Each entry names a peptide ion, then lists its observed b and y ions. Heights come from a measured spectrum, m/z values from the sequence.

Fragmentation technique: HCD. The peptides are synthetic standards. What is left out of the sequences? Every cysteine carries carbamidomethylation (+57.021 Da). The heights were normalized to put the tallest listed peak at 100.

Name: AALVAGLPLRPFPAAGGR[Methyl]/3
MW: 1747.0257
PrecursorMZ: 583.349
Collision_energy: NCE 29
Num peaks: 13
143.081 4 b2
256.166 23 b3
355.234 7 b4
426.271 2 b5
483.293 2 b6
542.305 2 y6
576.835 31 y11++
633.378 6 y12++
661.888 61 y13++
697.407 100 y14++
746.941 43 y15++
786.426 3 y8
803.483 8 y16++

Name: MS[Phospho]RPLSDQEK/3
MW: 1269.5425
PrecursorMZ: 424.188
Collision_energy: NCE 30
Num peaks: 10
147.113 67 y1
276.155 26 y2
404.214 29 y3
408.709 9 y7++
486.759 32 y8++
519.241 34 y4
570.258 26 y9++
606.273 100 y5
719.357 16 y6
816.410 46 y7

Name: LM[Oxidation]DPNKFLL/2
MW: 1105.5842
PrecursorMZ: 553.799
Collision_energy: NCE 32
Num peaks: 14
132.102 51 y1
245.186 38 y2
261.127 40 b2
358.176 4 b6++
366.226 3 y6++
376.154 49 b3
431.710 22 b7++
520.349 17 y4
587.249 13 b5
731.445 59 y6
846.472 35 y7
862.413 100 b7
975.497 26 b8
993.507 15 y8

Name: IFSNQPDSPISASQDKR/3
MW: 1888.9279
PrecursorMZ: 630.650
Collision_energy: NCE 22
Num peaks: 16
261.160 23 b2
303.214 5 y2
348.192 4 b3
396.204 1 y7++
462.235 3 b4
501.272 1 y9++
544.788 4 y10++
590.293 11 b5
602.302 2 y11++
633.331 1 y5
650.828 91 y12++
714.857 9 y13++
771.879 14 y14++
791.401 2 y7
815.395 100 y15++
888.929 14 y16++

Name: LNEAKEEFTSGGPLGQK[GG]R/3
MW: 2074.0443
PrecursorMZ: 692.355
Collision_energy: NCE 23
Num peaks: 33
175.119 8 y1
228.134 11 b2
357.177 12 b3
406.741 100 y6++
417.257 7 y2
428.214 8 b4
435.251 31 y7++
463.762 28 y8++
507.278 34 y9++
531.759 11 b9++
545.315 7 y3
557.802 17 y10++
575.275 33 b10++
602.337 63 y4
632.296 21 b12++
680.823 10 b13++
715.421 15 y5
737.365 12 b14++
760.379 8 y13++
812.474 55 y6
814.394 7 b7
824.426 14 y14++
859.945 19 y15++
869.495 16 y7
924.466 31 y16++
926.517 20 y8
961.463 14 b8
981.487 25 y17++
1013.549 17 y9
1062.510 12 b9
1149.542 55 b10
1206.564 8 b11
1263.585 32 b12

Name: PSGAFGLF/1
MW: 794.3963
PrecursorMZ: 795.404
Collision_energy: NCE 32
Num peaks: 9
166.086 20 y1
185.092 10 b2
242.114 42 b3
279.170 11 y2
313.151 100 b4
460.219 37 b5
483.260 14 y4
517.241 37 b6
630.325 24 b7

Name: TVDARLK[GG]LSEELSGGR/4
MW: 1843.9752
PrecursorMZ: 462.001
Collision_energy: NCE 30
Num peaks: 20
175.119 8 y1
188.601 7 y4++
201.123 23 b2
232.140 3 y2
245.143 3 y5++
289.162 29 y3
316.150 4 b3
376.194 100 y4
449.759 2 b7++
489.278 26 y5
543.289 5 b5
614.338 4 b10++
618.321 10 y6
656.373 4 b6
678.859 4 b11++
747.363 2 y7
834.395 4 y8
898.510 6 b7
947.479 2 y9
1011.595 4 b8

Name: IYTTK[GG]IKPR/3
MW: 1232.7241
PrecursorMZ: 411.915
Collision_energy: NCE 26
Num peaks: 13
175.119 6 y1
272.172 20 y2
277.155 6 b2
378.248 13 y5++
400.267 12 y3
428.772 22 y6++
479.296 100 y7++
513.351 14 y4
560.827 90 y8++
721.388 4 b5
755.489 9 y5
856.536 8 y6
957.584 2 y7

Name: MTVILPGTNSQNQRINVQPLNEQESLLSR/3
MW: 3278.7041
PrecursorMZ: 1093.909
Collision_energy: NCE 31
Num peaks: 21
175.119 4 y1
233.095 10 b2
332.164 31 b3
445.248 19 b4
558.332 1 b5
575.351 6 y5
643.341 3 y11++
832.452 4 y7
961.495 1 y8
1075.538 3 y9
1177.115 3 y20++
1234.136 3 y21++
1284.660 3 y22++
1285.675 15 y11
1313.171 6 y23++
1353.187 16 b24++
1361.697 100 y24++
1396.703 1 b25++
1413.733 1 y12
1418.239 15 y25++
1474.781 6 y26++

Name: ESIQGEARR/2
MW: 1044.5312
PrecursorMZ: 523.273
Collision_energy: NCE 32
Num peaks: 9
175.119 86 y1
217.082 30 b2
358.694 23 y6++
402.257 21 y3
415.236 21 y7++
458.752 100 y8++
588.321 21 y5
716.380 23 y6
871.427 42 b8